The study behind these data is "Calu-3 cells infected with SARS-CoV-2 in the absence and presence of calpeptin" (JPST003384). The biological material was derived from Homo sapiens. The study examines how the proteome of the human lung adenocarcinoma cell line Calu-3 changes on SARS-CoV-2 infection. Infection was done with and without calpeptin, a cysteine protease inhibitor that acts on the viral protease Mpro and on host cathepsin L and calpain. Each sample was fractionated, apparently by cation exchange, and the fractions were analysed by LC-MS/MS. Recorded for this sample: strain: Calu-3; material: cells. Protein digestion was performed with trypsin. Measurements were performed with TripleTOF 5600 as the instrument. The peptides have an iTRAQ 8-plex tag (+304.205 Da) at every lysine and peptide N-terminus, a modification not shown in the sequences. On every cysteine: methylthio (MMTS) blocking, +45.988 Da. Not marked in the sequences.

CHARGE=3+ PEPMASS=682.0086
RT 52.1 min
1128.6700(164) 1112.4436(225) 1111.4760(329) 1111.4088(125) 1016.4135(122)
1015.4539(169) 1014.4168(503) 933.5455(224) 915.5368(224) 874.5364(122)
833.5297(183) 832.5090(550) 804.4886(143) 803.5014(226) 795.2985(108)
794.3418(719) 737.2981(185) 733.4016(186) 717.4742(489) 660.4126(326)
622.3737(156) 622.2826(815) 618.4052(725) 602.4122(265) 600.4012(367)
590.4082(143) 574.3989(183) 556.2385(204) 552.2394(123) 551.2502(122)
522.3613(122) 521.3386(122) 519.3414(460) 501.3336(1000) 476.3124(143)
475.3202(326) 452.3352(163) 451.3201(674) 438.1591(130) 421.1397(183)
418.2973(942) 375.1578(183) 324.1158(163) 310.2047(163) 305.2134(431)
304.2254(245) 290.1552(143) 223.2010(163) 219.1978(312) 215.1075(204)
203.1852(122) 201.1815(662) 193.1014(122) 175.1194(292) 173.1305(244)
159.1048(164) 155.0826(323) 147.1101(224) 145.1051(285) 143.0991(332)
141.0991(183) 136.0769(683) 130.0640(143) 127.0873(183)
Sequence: LTVVDTPGYGDAINCR (prob. 99%)
Modified residues: only the fixed ones
Molecular formula: C80[13C]7H142N23[15N]O28S2
Intensity explained: 56%
Cleavages seen: 14 of 15
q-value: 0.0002
From protein: Septin-2 (SEPTIN2, Q15019)
Neutral mass: 2043.004 Da
Order taken from the database: G8-Y9
Explained peaks: 127.0873 int(PG-CO), 136.0769 Y immonium, 155.0826 int(PG), 175.1194 y1, 305.2134 whole tag, 324.1158 y2, 418.2973 b1, 421.1397 y3-NH3, 438.1591 y3, 501.3336 b2-H2O, 519.3414 b2, 551.2502 y4, 556.2385 y10²⁺, 590.4082 a3, 600.4012 b3-H2O, 618.4052 b3, 622.2826 y5, 717.4742 b4, 737.2981 y6, 794.3418 y7, 832.5090 b5, 915.5368 b6-H2O, 933.5455 b6, 1014.4168 y9, 1111.4760 y10